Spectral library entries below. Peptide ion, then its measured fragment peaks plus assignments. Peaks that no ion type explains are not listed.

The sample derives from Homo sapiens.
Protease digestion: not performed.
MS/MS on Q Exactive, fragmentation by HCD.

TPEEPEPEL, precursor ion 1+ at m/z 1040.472
171.112 5 a2
199.107 15 b2
209.092 2 PE-H2O internal
227.102 32 PE internal
243.134 3 y2-H2O
259.093 2 EE internal
261.144 2 y2
324.155 2 PEP internal
328.150 11 b3
338.135 3 PEE-H2O internal
340.185 4 y3-H2O
356.145 15 PEE internal
358.197 100 y3
429.198 5 a4
439.182 8 b4-H2O
453.197 9 PEEP internal
457.192 44 b4
487.240 3 y4
536.232 3 b5-H2O
554.243 8 b5
566.281 9 y5-H2O
584.292 72 y5
655.292 8 a6
665.277 11 b6-H2O
683.287 71 b6
695.323 4 y6-H2O
713.333 6 y6
780.336 2 b7
891.373 2 b8-H2O
909.380 12 b8
921.419 2 y8-H2O
939.428 8 y8
1022.459 12 precursor-H2O
Confidence in the match: fairly confident

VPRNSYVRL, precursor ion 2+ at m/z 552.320
132.102 41 y1
136.075 36 imm Y
169.134 17 a2
271.176 27 y2-NH3
454.258 18 y7^2+
486.772 74 b8^2+
494.271 76 y8-NH3^2+
502.783 38 y8^2+
543.313 35 precursor-H2O^2+
543.808 100 precursor-NH3^2+
717.365 30 b6
751.412 30 y6
788.434 15 a7
816.434 36 b7
987.533 19 y8-NH3
Confidence in the match: confident

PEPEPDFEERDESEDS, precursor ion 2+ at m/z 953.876
199.107 50 a2
209.092 2 b2-H2O
213.087 4 PD internal
217.081 3 ES internal
221.077 6 y2
227.102 94 b2
324.155 3 b3
332.107 2 y3-H2O
425.202 3 a4
439.180 4 PEPD internal
453.197 19 b4
586.250 3 PEPDF internal
665.276 3 b6
718.775 4 y12-H2O^2+
727.780 45 y12^2+
831.823 11 y14-H2O^2+
837.318 3 y7
840.827 100 y14^2+
843.837 3 b14^2+
901.352 8 b15^2+
905.342 5 y15^2+
944.867 4 precursor-H2O^2+
966.364 7 y8
1095.401 6 y9
1242.472 14 y10
1357.495 5 y11
1436.534 2 y12-H2O
1454.550 98 y12
1583.584 6 y13
1680.645 53 y14
1791.677 3 y15-H2O
Confidence in the match: confident

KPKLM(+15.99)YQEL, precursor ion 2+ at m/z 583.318
132.102 59 y1
136.075 91 imm Y
226.155 44 b2
243.134 100 y2-H2O
258.108 12 QE internal
261.144 15 y2
292.130 19 YQ internal
371.192 19 y3-H2O
389.223 16 b6^2+
444.736 28 b7-NH3^2+
453.248 29 b7^2+
508.764 14 b8-H2O^2+
509.255 25 b8-NH3^2+
510.268 45 y8-H2O^2+
517.770 46 b8^2+
550.369 12 b5-CH4SO
551.319 28 precursor-CH4SO^2+
574.311 12 precursor-H2O^2+
574.805 42 precursor-NH3^2+
614.368 20 b5
713.435 11 b6-CH4SO
777.431 17 b6
841.494 33 b7-CH4SO
905.492 48 b7
970.535 16 b8-CH4SO
973.534 22 y8-CH4SO
1020.504 18 y8-NH3
1034.538 23 b8
1037.530 23 y8
Confidence in the match: confident